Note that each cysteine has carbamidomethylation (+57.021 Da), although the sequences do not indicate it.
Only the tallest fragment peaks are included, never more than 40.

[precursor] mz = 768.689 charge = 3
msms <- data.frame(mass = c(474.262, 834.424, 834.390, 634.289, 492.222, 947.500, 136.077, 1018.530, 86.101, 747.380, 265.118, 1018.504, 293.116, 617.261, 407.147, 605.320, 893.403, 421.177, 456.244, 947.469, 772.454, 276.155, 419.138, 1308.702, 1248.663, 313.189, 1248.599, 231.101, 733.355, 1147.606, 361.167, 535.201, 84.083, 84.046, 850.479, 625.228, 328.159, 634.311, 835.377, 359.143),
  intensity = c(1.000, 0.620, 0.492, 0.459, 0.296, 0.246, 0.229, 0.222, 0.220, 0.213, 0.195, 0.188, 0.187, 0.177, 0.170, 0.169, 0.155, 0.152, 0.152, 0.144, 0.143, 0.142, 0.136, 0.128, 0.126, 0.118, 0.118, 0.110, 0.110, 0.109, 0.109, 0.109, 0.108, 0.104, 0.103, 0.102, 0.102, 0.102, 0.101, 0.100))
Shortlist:
  YEQAIQCYTEAISLCPTEK [0.99]
PTMs: only the fixed ones | Molecular formula: C99H154N24O35S2 | Calculated mass: 2303.0450 Da | Bonds covered: 12 of 18 | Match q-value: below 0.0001 | From protein: Mitochondrial import receptor subunit TOM70 (TOMM70, O94826) | Location: 130-148 | Order not shown by the fragments: Y1-E2, A4-Q6, T9-E10, P16-T17, E18-K19
Ion assignments: immonium E-H2O = 84.046 | immonium Y = 136.077 | int. TE = 231.101 | a2 = 265.118 | y2 = 276.155 | b2 = 293.116 | int. QAI = 313.189 | int. CPT = 359.143 | b3 = 421.177 | y4-H2O = 456.244 | y4 = 474.262 | y5-NH3 = 617.261 | y5 = 634.289 | b6 = 733.355 | y6 = 747.380 | y7 = 834.390 | b7 = 893.403 | y8 = 947.500 | y9 = 1018.530 | y11 = 1248.599

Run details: The sample was prepared from Homo sapiens. Proteolysis was carried out with trypsin. These spectra were measured on TripleTOF 5600.